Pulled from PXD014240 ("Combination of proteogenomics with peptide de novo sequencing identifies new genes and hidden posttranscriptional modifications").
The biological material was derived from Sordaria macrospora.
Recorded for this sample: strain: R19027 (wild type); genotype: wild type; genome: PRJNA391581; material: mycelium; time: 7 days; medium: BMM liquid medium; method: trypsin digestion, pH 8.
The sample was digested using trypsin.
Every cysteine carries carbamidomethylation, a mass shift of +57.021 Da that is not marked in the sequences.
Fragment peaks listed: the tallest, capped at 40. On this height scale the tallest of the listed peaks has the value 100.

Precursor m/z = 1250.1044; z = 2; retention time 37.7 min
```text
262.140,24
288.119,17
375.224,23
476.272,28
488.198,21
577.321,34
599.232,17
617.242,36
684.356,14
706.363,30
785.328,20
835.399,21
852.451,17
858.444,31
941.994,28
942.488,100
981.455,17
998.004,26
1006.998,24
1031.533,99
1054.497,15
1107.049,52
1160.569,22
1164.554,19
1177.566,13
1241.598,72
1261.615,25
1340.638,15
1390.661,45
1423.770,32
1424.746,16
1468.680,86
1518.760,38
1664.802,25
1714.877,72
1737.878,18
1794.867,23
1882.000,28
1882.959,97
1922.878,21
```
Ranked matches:
  ATDAEEPAPVKETEPVEETTLDK: 99%
Modifications: none
Error: +1.2 ppm
Backbone bonds with an ion: 15 of 22
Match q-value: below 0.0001
Protein match: AMP-activated protein kinase glycogen-binding domain-containing protein (SMACR_07073, A0A8S8ZLW7)
Protein positions: 851-873
Stretches of unproven order: A1-D3, A4-E5, P7-A8, P9-V10, P15-V16, D22-K23
Peaks accounted for:
y2 262.140
b3 288.119
y3 375.224
y4 476.272
b5 488.198
y5 577.321
b6-H2O 599.232
b6 617.242
internal PVKETE 684.356
y6 706.363
b8 785.328
y7 835.399
y17(2+) 941.994
b10 981.455
y18-NH3(2+) 998.004
y9 1031.533
y10 1160.569
parent-NH3(2+) 1241.598
y11 1261.615
y12 1390.661
b14 1468.680
y13 1518.760
b16 1664.802
y15 1714.877
y17 1882.959
b18 1922.878